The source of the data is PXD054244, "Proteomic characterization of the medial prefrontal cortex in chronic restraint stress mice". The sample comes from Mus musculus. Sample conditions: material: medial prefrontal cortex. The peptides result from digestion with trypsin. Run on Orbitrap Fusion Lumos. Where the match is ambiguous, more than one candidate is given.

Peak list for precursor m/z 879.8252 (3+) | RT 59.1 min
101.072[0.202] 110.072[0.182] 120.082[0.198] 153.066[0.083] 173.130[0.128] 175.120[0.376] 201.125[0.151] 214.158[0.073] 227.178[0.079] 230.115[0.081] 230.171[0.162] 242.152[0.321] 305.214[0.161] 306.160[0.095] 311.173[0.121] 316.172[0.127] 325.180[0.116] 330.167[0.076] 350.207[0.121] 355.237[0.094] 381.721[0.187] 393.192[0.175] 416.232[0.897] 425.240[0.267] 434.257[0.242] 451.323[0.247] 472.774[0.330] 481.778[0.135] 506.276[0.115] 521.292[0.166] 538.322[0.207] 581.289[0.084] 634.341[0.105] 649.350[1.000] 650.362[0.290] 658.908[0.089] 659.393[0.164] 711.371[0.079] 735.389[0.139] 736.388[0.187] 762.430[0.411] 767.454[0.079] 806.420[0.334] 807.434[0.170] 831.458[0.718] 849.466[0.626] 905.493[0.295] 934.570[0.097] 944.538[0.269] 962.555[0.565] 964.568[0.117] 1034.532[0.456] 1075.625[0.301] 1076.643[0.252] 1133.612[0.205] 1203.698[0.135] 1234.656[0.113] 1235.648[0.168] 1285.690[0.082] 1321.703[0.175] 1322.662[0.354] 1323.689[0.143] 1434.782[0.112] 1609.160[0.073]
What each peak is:
m/z 101.072: imm. Q
m/z 173.130: internal IS-CO
m/z 175.120: y1
m/z 201.125: internal IS
m/z 214.158: internal QI-CO
m/z 227.178: internal LL
m/z 230.115: internal TQ
m/z 242.152: internal QI
m/z 305.214: intact tag
m/z 306.160: y2
m/z 330.167: internal TVE
m/z 355.237: internal LLQ
m/z 393.192: y3
m/z 434.257: b1
m/z 506.276: y4
m/z 521.292: b2
m/z 634.341: y5
m/z 649.350: b3
m/z 735.389: y6
m/z 762.430: b4
m/z 806.420: y7
m/z 831.458: b5-H2O
m/z 849.466: b5
m/z 905.493: y8
m/z 944.538: b6-H2O
m/z 962.555: b6
m/z 1034.532: y9
m/z 1075.625: b7
m/z 1133.612: y10
m/z 1203.698: b8
m/z 1234.656: y11
m/z 1321.703: y12
m/z 1434.782: y13
Ranked matches:
1) [TMTpro]-ESQISLLQLSTVEVATQLSMR (99%)
PTMs: a TMTpro tag on the N-terminus
Chemical formula: C107[13C]7H198N28[15N]2O38S
Calculated monoisotopic mass: 2636.4380 Da
Precursor mass error: +6.0 ppm
Bond coverage: 20 of 20
Source protein: Rap guanine nucleotide exchange factor 2 (Rapgef2, Q8CHG7)
Protein positions: 708-728
Taxon: Mus musculus
Precursor neutral mass: 2636.454 Da